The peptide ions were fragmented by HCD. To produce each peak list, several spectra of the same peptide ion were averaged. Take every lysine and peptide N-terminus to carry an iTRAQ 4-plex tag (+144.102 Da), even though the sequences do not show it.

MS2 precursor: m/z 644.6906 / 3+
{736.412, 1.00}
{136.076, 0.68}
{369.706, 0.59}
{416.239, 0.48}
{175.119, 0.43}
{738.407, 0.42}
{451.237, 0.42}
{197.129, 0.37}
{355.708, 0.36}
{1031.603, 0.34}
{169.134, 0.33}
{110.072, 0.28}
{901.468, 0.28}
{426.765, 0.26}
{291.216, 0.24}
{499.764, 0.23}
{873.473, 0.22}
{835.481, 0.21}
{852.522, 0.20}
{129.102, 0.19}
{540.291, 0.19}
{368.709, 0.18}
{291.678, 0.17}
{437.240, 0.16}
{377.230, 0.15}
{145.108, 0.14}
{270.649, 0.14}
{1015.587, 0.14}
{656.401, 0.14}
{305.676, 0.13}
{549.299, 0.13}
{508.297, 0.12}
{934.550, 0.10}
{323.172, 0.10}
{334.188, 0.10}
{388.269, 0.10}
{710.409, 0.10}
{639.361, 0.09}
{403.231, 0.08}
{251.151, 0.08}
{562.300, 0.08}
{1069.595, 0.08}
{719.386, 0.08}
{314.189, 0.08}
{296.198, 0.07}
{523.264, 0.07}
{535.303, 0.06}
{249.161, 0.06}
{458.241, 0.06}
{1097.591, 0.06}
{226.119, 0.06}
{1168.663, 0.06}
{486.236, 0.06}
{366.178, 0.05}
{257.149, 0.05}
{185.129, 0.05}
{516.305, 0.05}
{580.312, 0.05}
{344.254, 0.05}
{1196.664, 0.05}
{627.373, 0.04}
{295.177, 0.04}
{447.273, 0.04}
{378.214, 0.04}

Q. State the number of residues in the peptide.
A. The peptide is 15 residues long.

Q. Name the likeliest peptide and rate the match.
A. RDPPQYPVVPVHLDR [99%]

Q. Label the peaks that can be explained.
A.
175.12,y1
403.23,y3
540.29,y4
270.65,y4++
639.36,y5
736.41,y6
368.71,y6++
835.48,y7
934.55,y8
1031.60,y9
516.31,y9++
416.24,b2
257.15,b3++
305.68,b4++
738.41,b5
369.71,b5++
901.47,b6
451.24,b6++
499.76,b7++
1097.59,b8
549.30,b8++
1196.66,b9
523.26,y4-NH3
719.39,y6-NH3
710.41,a5
873.47,a6
1069.60,a8
1168.66,a9
169.13,internal PV-CO
197.13,internal PV
226.12,internal PQ
251.15,internal HL
296.20,internal PVV
323.17,internal PPQ
334.19,internal PVH
366.18,internal HLD
447.27,internal PVHL
486.24,internal PPQY
562.30,internal PVHLD
110.07,imm H
136.08,imm Y
145.11,intact tag

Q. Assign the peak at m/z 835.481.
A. m/z 835.481 is identified as y7, representing the last 7 residues (VPVHLDR), charge 1+.

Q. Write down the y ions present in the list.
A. y1, y3, y4, y5, y6, y7, y8 and y9.

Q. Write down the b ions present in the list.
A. b2, b3, b4, b5, b6, b7, b8 and b9.